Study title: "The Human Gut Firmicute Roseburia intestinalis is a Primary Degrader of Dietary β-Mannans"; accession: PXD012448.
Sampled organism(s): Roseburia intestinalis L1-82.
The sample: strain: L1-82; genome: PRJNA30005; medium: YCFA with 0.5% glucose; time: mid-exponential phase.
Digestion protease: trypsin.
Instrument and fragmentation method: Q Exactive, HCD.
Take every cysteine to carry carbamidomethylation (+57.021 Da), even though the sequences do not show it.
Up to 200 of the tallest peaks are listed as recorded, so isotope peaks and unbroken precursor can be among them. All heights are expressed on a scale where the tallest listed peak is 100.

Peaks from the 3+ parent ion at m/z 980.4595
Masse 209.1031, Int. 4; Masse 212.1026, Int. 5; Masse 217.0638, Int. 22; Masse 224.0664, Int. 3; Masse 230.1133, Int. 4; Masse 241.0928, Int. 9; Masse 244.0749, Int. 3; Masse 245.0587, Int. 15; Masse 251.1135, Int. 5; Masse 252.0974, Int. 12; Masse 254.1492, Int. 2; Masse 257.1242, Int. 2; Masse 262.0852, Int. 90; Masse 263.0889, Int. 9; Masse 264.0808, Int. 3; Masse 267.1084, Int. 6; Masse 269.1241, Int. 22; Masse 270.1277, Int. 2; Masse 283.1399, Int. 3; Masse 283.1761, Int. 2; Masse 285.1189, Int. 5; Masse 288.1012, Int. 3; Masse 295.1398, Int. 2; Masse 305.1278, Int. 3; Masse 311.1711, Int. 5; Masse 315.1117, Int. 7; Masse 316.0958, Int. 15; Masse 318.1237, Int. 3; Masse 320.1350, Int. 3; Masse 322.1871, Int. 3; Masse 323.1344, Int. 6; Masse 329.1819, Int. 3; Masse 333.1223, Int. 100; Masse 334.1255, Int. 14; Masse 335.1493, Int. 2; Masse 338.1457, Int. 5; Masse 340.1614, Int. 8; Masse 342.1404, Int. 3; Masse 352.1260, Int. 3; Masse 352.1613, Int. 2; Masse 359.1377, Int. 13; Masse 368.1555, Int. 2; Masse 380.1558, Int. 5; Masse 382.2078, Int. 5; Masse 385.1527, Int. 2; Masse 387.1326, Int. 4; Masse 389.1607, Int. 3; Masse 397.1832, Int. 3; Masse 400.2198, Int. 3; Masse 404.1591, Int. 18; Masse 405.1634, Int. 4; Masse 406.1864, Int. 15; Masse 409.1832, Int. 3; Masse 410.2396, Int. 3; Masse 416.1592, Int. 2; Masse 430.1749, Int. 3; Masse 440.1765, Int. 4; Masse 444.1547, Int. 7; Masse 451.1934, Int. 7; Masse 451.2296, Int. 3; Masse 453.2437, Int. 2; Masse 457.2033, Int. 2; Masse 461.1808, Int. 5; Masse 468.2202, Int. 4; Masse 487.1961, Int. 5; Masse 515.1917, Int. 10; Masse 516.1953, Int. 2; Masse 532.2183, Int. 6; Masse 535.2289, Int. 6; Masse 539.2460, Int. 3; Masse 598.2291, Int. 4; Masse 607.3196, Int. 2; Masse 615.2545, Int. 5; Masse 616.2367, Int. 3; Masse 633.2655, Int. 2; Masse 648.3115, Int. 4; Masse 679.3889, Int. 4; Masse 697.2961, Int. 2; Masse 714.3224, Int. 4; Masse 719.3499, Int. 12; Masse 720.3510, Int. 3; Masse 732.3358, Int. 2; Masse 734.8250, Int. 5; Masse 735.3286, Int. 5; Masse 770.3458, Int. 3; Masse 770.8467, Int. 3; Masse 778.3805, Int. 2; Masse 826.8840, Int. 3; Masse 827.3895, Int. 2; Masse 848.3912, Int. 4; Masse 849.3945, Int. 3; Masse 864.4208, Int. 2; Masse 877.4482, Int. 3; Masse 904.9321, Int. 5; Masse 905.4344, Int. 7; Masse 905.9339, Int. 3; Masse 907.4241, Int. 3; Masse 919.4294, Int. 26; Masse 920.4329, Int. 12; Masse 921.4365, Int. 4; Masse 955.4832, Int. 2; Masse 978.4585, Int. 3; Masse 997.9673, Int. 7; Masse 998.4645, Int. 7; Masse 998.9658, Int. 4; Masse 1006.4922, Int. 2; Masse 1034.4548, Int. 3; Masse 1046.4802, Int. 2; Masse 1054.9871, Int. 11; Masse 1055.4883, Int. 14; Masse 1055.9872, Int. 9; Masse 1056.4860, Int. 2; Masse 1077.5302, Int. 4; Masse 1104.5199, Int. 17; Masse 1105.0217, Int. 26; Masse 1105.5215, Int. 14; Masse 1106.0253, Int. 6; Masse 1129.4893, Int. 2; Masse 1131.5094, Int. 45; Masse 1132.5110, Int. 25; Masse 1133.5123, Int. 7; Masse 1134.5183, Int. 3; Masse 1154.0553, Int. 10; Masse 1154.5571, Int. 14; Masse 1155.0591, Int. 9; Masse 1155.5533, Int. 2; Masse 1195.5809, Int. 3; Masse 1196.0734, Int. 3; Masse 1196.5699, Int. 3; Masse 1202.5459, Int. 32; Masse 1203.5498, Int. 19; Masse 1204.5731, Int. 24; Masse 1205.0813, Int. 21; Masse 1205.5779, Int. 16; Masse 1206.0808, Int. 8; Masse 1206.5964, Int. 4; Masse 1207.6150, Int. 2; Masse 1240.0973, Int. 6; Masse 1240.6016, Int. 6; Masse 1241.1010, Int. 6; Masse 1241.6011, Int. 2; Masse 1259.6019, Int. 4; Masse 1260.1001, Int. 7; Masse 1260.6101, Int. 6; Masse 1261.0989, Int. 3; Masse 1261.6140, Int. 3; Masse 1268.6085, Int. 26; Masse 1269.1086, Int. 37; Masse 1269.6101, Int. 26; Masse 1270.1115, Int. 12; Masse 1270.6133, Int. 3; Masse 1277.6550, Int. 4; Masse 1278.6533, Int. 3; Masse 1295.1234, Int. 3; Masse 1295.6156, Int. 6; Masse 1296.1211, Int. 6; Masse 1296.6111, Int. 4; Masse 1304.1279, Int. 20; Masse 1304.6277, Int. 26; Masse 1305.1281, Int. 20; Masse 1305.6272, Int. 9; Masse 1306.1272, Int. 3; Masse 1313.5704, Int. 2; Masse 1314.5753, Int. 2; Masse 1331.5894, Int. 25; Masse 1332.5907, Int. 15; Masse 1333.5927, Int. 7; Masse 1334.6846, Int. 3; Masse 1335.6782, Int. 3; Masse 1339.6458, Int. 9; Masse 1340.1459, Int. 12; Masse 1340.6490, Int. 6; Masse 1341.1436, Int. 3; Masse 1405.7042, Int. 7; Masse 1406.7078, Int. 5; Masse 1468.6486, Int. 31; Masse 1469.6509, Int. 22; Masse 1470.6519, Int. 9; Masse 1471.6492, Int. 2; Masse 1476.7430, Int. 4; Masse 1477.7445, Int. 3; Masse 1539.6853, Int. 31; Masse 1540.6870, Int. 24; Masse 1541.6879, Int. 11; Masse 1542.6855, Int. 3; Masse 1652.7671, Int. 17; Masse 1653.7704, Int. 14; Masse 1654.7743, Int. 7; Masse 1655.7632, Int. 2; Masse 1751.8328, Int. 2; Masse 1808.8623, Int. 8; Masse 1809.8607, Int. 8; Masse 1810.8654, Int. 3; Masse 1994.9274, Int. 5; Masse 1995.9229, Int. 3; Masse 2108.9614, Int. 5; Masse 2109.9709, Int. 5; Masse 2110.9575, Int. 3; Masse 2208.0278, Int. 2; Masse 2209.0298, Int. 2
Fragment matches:
b3 333.12
b2 262.09
b12 1131.51
y25++ 13C 1269.11
y11 1202.55
y13 1468.65
y14 1539.69
y25++ 13C2 1269.61
y8 919.43
y25++ 1268.61
y21++ 13C 1105.02
y26++ 13C 1304.63
y12 1331.59
b12 13C 1132.51
y23++ 1204.57
y14 13C 1540.69
y13 13C 1469.65
b3-CH4SO 269.12
y23++ 13C 1205.08
y26++ 1304.13
y26++ 13C2 1305.13
y11 13C 1203.55
b4 404.16
y15 1652.77
y21++ 1104.52
y23++ 13C2 1205.58
y3 406.19
b3-NH3 316.10
b2-NH3 245.06
y12 13C 1332.59
y20++ 13C 1055.49
y21++ 13C2 1105.52
y22++ 13C 1154.56
b3 13C 334.13
y15 13C 1653.77
y25++ 13C3 1270.11
y8 13C 920.43
y27++ 13C 1340.15
y6 719.35
y14 13C2 1541.69
y20++ 1054.99
b6-NH3 515.19
y22++ 1154.06
y22++ 13C2 1155.06
b2 13C 263.09
y13 13C2 1470.65
y27++ 1339.65
y20++ 13C2 1055.99
y26++ 13C3 1305.63
y23++ 13C3 1206.08
b4-CH4SO 340.16
b19 1808.86
b19 13C 1809.86
y15 13C2 1654.77
b3-H2O 315.11
b12 13C2 1133.51
y19++ 13C 998.46
y19++ 997.97
b5-NH3 444.15
b19++ 13C 905.43
y25-NH3++ 1260.10
y12 13C2 1333.59
y4 535.23
y21++ 13C3 1106.03
y26-NH3++ 1295.62
b6 532.22
internal HE 267.11
y24++ 13C2 1241.10
y24++ 1240.10
y27++ 13C2 1340.65
y25-NH3++ 13C 1260.61
y26-NH3++ 13C 1296.12
y24++ 13C 1240.60
internal AHE 338.15
y13++ 734.83
b19++ 904.93
y20 2108.96
y13++ 13C 735.33
b5 461.18
b7-H2O 615.25
internal GAT-H2O 212.10
y20 13C 2109.97
y19 1994.93
y19++ 13C2 998.97
internal GAT 230.11
y7 848.39
b8-H2O 714.32
b4-NH3 387.13
y25-H2O++ 1259.60
y8 13C2 921.44
internal AH 209.10
y5 648.31
b4 13C 405.16
b6-CH4SO 468.22
y26-H2O++ 1295.12
b19 13C2 1810.87
y6 13C 720.35
b5-CH4SO 397.18
y27++ 13C3 1341.14
y14 13C3 1542.69
internal AHEA 409.18
a3 305.13
y23-H2O++ 13C2 1196.57
internal GATV 329.18
y19 13C 1995.92
b19++ 13C2 905.93
y15++ 826.88
y23-H2O++ 13C 1196.07
y2-NH3 318.12
b7-NH3 616.24
y20 13C2 2110.96
y23-H2O++ 1195.58
internal IAH 322.19
y14++ 13C 770.85
internal IAHE 451.23
y3-NH3 389.16
internal AHE-H2O 320.14
b2-H2O 244.07
y7 13C 849.39
y14++ 770.35
y9 1034.45
b12 13C3 1134.52
y2 335.15
y21 2208.03
y24++ 13C3 1241.60
y15++ 13C 827.39
y13 13C3 1471.65
b3-CH4SO 13C 270.13
internal NAA 257.12
b7 633.27
y22++ 13C3 1155.55
y16 1751.83
y12-H2O 13C 1314.58
y12-H2O 1313.57
y20++ 13C3 1056.49
y21 13C 2209.03
b8 732.34
b6-NH3 13C 516.20
Proposed peptides:
#1 M(+15.99)NAAGATVVNGEGVIAHEAPDAEALEACR [95%]
Error: +0.6 ppm
Bond coverage: 25 of 28
Neutral mass: 2938.357 Da
Residues whose order the peaks leave open: M1-N2, G11-E12, C28-R29